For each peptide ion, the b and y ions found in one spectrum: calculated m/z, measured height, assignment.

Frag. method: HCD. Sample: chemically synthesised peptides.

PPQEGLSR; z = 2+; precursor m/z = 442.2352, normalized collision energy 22
175.119; 3 y1+
195.113; 4 b2+
262.151; 2 y2+
323.171; 2 b3+
345.182; 7 y6++
393.709; 100 y7++
432.257; 7 y4+
452.214; 4 b4+
561.299; 6 y5+
622.320; 2 b6+
689.358; 11 y6+
709.352; 2 b7+
786.410; 27 y7+

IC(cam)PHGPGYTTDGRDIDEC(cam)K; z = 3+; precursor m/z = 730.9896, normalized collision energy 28
147.113; 4 y1+
274.122; 39 b2+
307.143; 15 y2+
436.186; 9 y3+
496.727; 28 y8++
508.234; 8 b4+
565.255; 5 b5+
655.288; 4 y11++
664.297; 3 y5+
764.336; 1 b14++
765.330; 2 y13++
813.857; 17 y14++
820.878; 1 b15++
842.368; 53 y15++
878.391; 8 b16++
910.897; 16 y16++
942.913; 11 b17++
959.423; 100 y17++
992.447; 5 y8+
1022.928; 4 b18++
1199.515; 5 b11+
1309.569; 2 y11+

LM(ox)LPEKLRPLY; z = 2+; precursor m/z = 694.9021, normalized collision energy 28
182.081; 3 y1+
261.127; 55 b2+
374.211; 18 b3+
392.218; 6 y3+
499.297; 2 b8++
508.300; 34 y8++
548.319; 8 y4+
564.842; 31 y9++
604.365; 6 b10++
638.360; 12 y10++
661.403; 9 y5+
789.498; 9 y6+
841.485; 2 b7+
918.541; 6 y7+
997.586; 6 b8+
1015.594; 100 y8+
1128.678; 28 y9+

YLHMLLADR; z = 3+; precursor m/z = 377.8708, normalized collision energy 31
175.119; 60 y1+
290.146; 18 y2+
361.183; 100 y3+
414.214; 76 b3+
428.229; 17 y7++
474.267; 54 y4+
484.771; 2 y8++
545.254; 25 b4+
587.351; 29 y5+
658.338; 12 b5+
718.392; 38 y6+

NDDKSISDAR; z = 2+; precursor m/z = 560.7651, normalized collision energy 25
175.119; 4 y1+
230.077; 13 b2+
246.156; 100 y2+
345.104; 10 b3+
361.183; 1 y3+
388.717; 12 y7++
446.230; 40 y8++
448.215; 14 y4+
473.199; 4 b4+
503.744; 15 y9++
648.331; 51 y6+
673.315; 5 b6+
760.347; 1 b7+
776.426; 11 y7+
875.374; 50 b8+
891.453; 9 y8+

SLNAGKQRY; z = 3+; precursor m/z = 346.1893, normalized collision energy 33
182.081; 5 y1+
201.123; 9 b2+
326.182; 32 y5++
338.182; 18 y2+
361.701; 31 y6++
418.722; 15 y7++
466.241; 80 y3+
594.336; 23 y4+
651.357; 100 y5+
722.394; 36 y6+
836.437; 9 y7+

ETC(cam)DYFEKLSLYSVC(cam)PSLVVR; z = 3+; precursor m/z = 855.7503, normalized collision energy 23
175.119; 5 y1+
231.098; 3 b2+
274.187; 3 y2+
335.716; 10 y6++
373.256; 5 y3+
415.731; 33 y7++
465.266; 3 y8++
506.155; 3 b4+
508.781; 3 y9++
573.372; 5 y5+
590.313; 10 y10++
637.274; 3 b10++
669.218; 5 b5+
670.425; 98 y6+
693.816; 3 b11++
775.348; 3 b12++
816.287; 2 b6+
818.864; 7 b13++
830.455; 100 y7+
929.524; 29 y8+
945.329; 5 b7+
948.413; 3 b15++
949.016; 3 y16++
1016.556; 40 y9+
1030.548; 5 y17++
1073.424; 3 b8+
1168.077; 5 y19++
1179.619; 21 y10+
1186.509; 3 b9+
1273.541; 7 b10+
1292.703; 2 y11+
1379.735; 2 y12+
1386.625; 7 b11+
1549.688; 3 b12+
1636.720; 2 b13+
1735.788; 2 b14+

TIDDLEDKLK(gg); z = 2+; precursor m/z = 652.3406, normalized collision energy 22
215.139; 34 b2+
261.156; 46 y1+
330.166; 12 b3+
374.240; 8 y2+
445.193; 17 b4+
502.335; 7 y3+
545.275; 17 y8++
558.277; 10 b5+
601.817; 6 y9++
617.362; 27 y4+
687.320; 7 b6+
746.404; 44 y5+
802.346; 5 b7+
859.488; 15 y6+
974.515; 23 y7+
1043.526; 36 b9+
1089.542; 100 y8+